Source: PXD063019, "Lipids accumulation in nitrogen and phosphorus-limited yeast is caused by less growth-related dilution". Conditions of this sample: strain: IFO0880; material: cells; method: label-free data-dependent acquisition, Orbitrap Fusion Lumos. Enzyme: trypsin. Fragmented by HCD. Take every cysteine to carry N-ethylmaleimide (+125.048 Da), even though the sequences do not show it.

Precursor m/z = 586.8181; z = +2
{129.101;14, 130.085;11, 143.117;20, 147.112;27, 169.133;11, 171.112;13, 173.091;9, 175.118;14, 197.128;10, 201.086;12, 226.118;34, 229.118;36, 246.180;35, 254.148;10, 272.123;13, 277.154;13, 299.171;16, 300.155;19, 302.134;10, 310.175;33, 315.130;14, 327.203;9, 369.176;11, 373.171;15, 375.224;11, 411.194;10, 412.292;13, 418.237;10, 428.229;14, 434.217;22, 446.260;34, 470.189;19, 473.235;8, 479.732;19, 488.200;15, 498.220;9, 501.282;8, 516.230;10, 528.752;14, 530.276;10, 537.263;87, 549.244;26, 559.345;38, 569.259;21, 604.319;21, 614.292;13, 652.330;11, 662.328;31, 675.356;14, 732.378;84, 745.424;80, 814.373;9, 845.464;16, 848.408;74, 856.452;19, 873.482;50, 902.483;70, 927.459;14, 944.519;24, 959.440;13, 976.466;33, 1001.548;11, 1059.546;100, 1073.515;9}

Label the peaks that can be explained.
129.101	y1-H2O
130.085	y1-NH3
147.112	y1
229.118	b2
246.180	y2
300.155	b3
315.130	int. N[Deamidated]AQ
375.224	y3
428.229	int. QWL
446.260	y4
530.276	y9 2+
559.345	y5
614.292	b5
745.424	y6
856.452	y7-NH3
873.482	y7
927.459	b8
944.519	y8
1059.546	y9

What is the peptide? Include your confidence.
LN[Deamidated]AQWLAEVK, high, 99%

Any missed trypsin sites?
No missed sites.

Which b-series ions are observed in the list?
b2, b3, b5 and b8.

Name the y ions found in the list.
y1, y2, y3, y4, y5, y6, y7, y8 and y9.

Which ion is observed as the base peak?
That peak, m/z 1059.546, is y9: the last 9 residues (NAQWLAEVK), charge 1+.